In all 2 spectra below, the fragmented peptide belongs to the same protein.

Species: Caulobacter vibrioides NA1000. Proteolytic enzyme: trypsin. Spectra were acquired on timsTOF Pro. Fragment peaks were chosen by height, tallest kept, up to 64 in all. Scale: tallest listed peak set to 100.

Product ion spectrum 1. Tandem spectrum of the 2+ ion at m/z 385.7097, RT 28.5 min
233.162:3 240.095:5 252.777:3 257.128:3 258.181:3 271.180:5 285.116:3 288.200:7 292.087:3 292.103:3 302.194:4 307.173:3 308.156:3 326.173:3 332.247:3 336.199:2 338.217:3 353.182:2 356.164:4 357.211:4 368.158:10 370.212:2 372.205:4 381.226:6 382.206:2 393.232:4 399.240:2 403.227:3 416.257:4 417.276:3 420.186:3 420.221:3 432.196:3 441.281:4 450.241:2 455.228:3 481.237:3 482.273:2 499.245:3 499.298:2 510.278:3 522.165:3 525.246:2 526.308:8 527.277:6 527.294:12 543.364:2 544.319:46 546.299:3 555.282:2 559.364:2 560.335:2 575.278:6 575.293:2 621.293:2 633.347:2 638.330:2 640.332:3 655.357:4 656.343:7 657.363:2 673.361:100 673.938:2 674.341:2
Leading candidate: PEAGGALR (0.90)
Peak identities: 288.200 = y2+, 416.257 = y4+, 544.319 = y6+, 673.361 = y7+, 271.180 = y2-NH3+, 399.240 = y4-NH3+, 527.294 = y6-NH3+, 655.357 = y7-H2O+, 656.343 = y7-NH3+

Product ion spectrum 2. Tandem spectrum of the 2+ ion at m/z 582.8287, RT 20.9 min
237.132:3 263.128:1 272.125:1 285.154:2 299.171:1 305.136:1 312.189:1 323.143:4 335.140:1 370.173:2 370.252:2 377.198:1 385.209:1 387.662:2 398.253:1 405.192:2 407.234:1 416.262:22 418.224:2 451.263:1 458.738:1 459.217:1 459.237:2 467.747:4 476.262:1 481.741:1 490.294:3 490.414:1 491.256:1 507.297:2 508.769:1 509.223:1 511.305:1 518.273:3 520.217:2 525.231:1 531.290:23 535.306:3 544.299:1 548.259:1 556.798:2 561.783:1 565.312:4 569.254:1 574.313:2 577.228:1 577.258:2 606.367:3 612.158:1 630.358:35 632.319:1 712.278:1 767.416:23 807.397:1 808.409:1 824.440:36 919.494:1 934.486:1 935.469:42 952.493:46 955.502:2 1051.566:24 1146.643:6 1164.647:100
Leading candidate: LVQGHVDGLAR (0.99)
Peak identities: 416.262 = y4+, 531.290 = y5+, 630.358 = y6+, 767.416 = y7+, 824.440 = y8+, 952.493 = y9+, 1051.566 = y10+, 535.306 = b5+, 919.494 = b9+, 398.253 = y4-H2O+, 934.486 = y9-H2O+, 935.469 = y9-NH3+, 467.747 = y9-H2O++, 518.273 = b5-NH3+, 574.313 = parent-NH3++, 1164.647 = parent+, 272.125 = internal VDG, 285.154 = internal VQG, 385.209 = internal VDGL

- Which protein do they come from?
  Riboflavin synthase (CCNA_00930, A0A0H3C6P4).

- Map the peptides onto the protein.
  PEAGGALR (17-24), LVQGHVDGLAR (97-107).

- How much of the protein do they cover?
  covered=19; length=205 residues; coverage=9%